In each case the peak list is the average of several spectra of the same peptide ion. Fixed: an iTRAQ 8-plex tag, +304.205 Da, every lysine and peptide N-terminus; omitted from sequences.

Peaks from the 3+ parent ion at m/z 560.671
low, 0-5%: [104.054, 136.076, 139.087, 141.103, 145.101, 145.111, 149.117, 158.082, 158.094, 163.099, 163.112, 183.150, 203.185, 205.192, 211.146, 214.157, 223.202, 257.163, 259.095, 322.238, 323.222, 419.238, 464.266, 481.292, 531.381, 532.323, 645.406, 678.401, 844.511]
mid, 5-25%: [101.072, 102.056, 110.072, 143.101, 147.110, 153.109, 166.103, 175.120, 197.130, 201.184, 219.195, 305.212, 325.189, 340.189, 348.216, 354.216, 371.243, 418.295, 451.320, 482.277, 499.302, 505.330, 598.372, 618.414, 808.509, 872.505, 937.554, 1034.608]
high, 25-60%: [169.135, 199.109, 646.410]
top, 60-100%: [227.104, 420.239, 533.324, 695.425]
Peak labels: 175.120 y1, 371.243 y3, 499.302 y4, 598.372 y5, 695.425 y6, 348.216 y6^2, 808.509 y7, 937.554 y8, 1034.608 y9, 420.239 b1, 533.324 b2, 646.410 b3, 872.505 b5, 158.094 y1-NH3, 257.163 y2-NH3, 354.216 y3-NH3, 481.292 y4-H2O, 482.277 y4-NH3, 678.401 y6-NH3, 505.330 a2, 618.414 a3, 844.511 a5, 169.135 internal PV-CO, 183.150 internal LP-CO, 197.130 internal PV, 199.109 internal PE-CO, 211.146 internal LP, 227.104 internal PE, 325.189 internal PVQ, 340.189 internal LPE, 101.072 immonium Q, 102.056 immonium E, 305.212 intact tag
First choice: DLLPELPVQPVR, probability 99%
Theoretical neutral mass: 1678.9925 Da | Explained intensity: 84% | From protein: N-methyl-L-tryptophan oxidase (solA, P40874) | Protein's organism: Escherichia coli

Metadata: Taxonomy: Escherichia coli. Acquired with HCD fragmentation.